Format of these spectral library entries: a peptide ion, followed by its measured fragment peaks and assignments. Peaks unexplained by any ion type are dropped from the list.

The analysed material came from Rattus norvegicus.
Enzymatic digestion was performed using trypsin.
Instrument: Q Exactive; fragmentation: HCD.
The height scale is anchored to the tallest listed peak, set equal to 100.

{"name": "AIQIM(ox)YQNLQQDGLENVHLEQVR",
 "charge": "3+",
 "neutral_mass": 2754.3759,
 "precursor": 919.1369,
 "mz": [157.13,175.12,185.13,214.15,242.15,261.13,313.19,389.19,402.25,426.27,531.29,573.31,644.37,647.34,781.43,824.41,880.50,946.48,994.54,1002.00,1092.05,1092.55,1123.59,1165.57,1293.69,1408.70,1536.77],
 "intensity": [53,23,33,16,19,9,100,31,15,15,32,13,28,9,55,10,11,11,25,9,13,20,25,12,39,24,20],
 "annotation": ["a(2)","y(1)","b(2)","internal IQ-CO","internal IQ","internal IM(ox)","b(3)","internal QIM(ox)","y(3)","b(4)","y(4)","b(5)","y(5)","y(11)²⁺","y(6)","y(14)-NH3²⁺","y(7)","y(16)²⁺","y(8)","y(17)-NH3²⁺","y(18)²⁺","y(18)²⁺+i","y(9)","y(19)²⁺","y(11)","y(12)","y(13)"]}
Confidence in the match: 99%

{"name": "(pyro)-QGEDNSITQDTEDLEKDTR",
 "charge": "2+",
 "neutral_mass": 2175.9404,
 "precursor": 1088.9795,
 "mz": [276.17,391.19,413.13,509.16,519.29,527.17,596.19,614.20,648.33,709.28,761.41,828.34,876.44,1005.48,1106.52,1221.55,1349.61,1450.66,1563.73],
 "intensity": [100,26,13,11,21,23,67,61,17,26,28,20,16,23,31,39,21,90,16],
 "annotation": ["y(2)","y(3)","b(4)","b(5)-H2O","y(4)","b(5)","b(6)-H2O","b(6)","y(5)","b(7)-H2O","y(6)","b(8)","y(7)","y(8)","y(9)","y(10)","y(11)","y(12)","y(13)"]}
Confidence in the match: 99%

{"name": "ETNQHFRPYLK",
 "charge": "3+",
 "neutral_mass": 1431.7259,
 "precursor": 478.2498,
 "mz": [147.11,203.10,213.09,260.20,327.13,344.16,412.24,480.77,520.31,536.29,578.27,676.42,823.48,960.54],
 "intensity": [100,17,19,22,18,13,17,18,20,13,17,14,21,18],
 "annotation": ["y(1)","a(2)","b(2)-H2O","y(2)","b(3)-H2O","internal TNQ","y(6)²⁺","y(7)²⁺","y(4)","y(8)-NH3²⁺","b(9)-H2O²⁺","y(5)","y(6)","y(7)"]}
Confidence in the match: 99%